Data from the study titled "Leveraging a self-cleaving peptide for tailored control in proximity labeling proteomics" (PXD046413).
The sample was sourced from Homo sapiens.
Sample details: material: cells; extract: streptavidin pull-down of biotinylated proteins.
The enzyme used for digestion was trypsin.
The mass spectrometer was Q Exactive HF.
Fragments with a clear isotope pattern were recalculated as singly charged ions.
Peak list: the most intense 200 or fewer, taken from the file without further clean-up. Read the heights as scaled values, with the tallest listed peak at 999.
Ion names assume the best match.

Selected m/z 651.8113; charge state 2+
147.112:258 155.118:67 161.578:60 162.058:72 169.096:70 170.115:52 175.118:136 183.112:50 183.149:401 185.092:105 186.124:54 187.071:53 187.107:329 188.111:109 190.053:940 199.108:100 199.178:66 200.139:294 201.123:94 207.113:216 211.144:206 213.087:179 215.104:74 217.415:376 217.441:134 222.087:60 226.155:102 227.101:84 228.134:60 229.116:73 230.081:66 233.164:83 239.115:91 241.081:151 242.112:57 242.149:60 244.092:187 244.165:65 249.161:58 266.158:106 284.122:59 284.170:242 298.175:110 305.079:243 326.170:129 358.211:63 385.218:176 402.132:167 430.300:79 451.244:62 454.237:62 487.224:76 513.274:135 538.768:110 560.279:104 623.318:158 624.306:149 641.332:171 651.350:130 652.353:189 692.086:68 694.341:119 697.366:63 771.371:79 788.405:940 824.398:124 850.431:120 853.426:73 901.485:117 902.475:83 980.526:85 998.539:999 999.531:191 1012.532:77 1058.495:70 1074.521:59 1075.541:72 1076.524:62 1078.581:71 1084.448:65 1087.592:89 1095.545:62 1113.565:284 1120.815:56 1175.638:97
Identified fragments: 147.112 -> y(1) +K; 284.170 -> y(2) +H; 385.218 -> y(3) +T; 513.274 -> y(4) +Q; 641.332 -> y(5) +Q; 788.405 -> y(6) +F; 901.485 -> y(7) +L; 451.244 -> y(7) 2+; 998.539 -> y(8) +P; 1113.565 -> y(9) +D; 190.053 -> b(1) +[Acetyl]-M[Oxidation]; 305.079 -> b(2) +D; 402.132 -> b(3) +P; 266.158 -> y(2)-H2O; 623.318 -> y(5)-H2O; 624.306 -> y(5)-NH3; 771.371 -> y(6)-NH3; 980.526 -> y(8)-H2O; 1095.545 -> y(9)-H2O; 241.081 -> b(2)-CH4SO; 162.058 -> a(1); 183.149 -> int. PL-CO; 185.092 -> int. DP-CO; 211.144 -> int. PL; 213.087 -> int. DP; 239.115 -> int. TH; 326.170 -> int. DPL; 358.211 -> int. PLF
Shortlist:
1. [Acetyl]-M[Oxidation]DPLFQQTHK (99%)
Mods: acetylation on the N-terminus and oxidation on M1; Calculated monoisotopic mass: 1301.6074 Da; Intensity explained: 54%; Cleavages seen: 9 of 9; Protein: Golgi SNAP receptor complex member 2 (GOSR2, O14653); Species: Homo sapiens; Observed mass: 1301.608 Da; Order not fixed by the main ion series: none